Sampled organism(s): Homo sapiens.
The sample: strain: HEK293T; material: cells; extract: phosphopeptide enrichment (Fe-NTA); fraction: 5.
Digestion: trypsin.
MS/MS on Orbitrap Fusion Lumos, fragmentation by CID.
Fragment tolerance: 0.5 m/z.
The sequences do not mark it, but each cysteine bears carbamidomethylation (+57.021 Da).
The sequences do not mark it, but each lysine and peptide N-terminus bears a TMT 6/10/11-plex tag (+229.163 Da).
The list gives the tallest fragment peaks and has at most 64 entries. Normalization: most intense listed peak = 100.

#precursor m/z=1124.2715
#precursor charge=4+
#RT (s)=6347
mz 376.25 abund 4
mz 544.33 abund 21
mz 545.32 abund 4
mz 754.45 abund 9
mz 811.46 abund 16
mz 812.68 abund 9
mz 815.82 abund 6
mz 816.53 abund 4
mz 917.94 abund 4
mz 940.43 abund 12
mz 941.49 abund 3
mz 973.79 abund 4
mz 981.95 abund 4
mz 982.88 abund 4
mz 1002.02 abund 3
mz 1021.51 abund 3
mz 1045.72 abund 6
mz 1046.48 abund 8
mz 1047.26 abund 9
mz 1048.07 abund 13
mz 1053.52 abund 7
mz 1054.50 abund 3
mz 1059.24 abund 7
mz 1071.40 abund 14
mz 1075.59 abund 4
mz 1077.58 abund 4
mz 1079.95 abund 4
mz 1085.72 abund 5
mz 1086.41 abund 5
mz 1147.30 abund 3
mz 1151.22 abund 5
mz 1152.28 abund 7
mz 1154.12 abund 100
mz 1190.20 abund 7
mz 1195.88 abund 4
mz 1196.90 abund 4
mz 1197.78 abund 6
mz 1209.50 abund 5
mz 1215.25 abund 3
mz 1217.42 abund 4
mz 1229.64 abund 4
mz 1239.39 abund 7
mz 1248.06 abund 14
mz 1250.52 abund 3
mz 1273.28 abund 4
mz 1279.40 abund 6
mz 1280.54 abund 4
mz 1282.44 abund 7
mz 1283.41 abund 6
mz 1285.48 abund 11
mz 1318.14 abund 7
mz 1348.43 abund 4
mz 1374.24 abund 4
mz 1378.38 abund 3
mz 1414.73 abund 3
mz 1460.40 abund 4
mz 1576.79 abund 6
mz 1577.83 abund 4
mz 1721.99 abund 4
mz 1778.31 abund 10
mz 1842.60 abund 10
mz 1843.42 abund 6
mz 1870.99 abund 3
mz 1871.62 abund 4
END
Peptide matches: {"YDVDLSLTTQDTEHDMVISTS[+79.9663]PSGGS[+79.9663]EADIEGPLPAK": 0.35, "YDVDLSLTTQDTEHDMVISTS[+79.9663]PS[+79.9663]GGSEADIEGPLPAK": 0.20, "YDVDLSLTTQDTEHDMVIST[+79.9663]S[+79.9663]PSGGSEADIEGPLPAK": 0.05, "YDVDLSLTTQDTEHDMVIS[+79.9663]TS[+79.9663]PSGGSEADIEGPLPAK": 0.05}
The doubt is over which residue is modified.
Peak labels, taking the likeliest candidate: {"y1": 376.25, "y3": 544.33, "y3 isotope": 545.32, "y5": 754.45, "y6": 811.46, "y7": 940.43, "y7 isotope": 941.49, "b15^2+": 981.95, "y19-H3PO4^2+": 1046.48, "b16^2+": 1047.26, "y8": 1053.52, "y8 isotope": 1054.50, "y22-H3PO4^2+": 1217.42, "b20^2+": 1248.06, "b23-H3PO4^2+": 1374.24, "b31^2+": 1842.60}